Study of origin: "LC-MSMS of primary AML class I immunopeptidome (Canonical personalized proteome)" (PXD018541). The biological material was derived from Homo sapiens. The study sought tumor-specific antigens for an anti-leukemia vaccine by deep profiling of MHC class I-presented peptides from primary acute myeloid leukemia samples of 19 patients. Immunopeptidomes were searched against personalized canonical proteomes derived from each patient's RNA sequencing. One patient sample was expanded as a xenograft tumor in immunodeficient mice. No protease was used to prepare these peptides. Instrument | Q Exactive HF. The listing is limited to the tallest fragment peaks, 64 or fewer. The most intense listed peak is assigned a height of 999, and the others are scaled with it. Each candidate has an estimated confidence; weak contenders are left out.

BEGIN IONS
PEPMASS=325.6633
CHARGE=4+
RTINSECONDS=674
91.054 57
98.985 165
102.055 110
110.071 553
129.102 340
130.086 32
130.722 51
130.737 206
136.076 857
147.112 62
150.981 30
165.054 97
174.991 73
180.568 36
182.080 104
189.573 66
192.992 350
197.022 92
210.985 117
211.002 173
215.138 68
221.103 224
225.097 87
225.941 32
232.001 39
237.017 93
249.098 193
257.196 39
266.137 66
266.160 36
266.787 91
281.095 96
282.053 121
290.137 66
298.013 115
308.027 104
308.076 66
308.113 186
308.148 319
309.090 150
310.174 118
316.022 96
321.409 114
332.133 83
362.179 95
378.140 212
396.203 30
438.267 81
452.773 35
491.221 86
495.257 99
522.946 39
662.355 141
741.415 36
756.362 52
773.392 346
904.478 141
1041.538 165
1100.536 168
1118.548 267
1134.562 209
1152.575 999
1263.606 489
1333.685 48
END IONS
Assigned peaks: y1 at 182.08; y2 at 310.17; y3 at 438.27; y5 at 662.36; y6 2+ at 396.20; y7 at 904.48; y8 at 1041.54; b9 at 1118.55; y6-H2O at 773.39; y9-H2O at 1152.58; b3-H2O at 378.14; b3-H2O 2+ at 189.57; b4-H2O at 491.22; b9-H2O at 1100.54; a1 at 102.06; int. SH at 225.10; int. KK at 257.20; int. HK at 266.16; Imm-H at 110.07; Imm-Y at 136.08
Top hit: EEHLESHKKY - secure, 99%
Modifications: none
Elemental formula: C57H86N16O19
Calculated monoisotopic mass: 1298.6255 Da
Error: -1.1 ppm
Explained intensity: 46%
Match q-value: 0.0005
Protein match: PALM2-AKAP2 fusion protein (PALM2AKAP2, Q9Y2D5)
Species: Homo sapiens
Neutral mass: 1298.624 Da
Order not shown by the fragments: S6-H7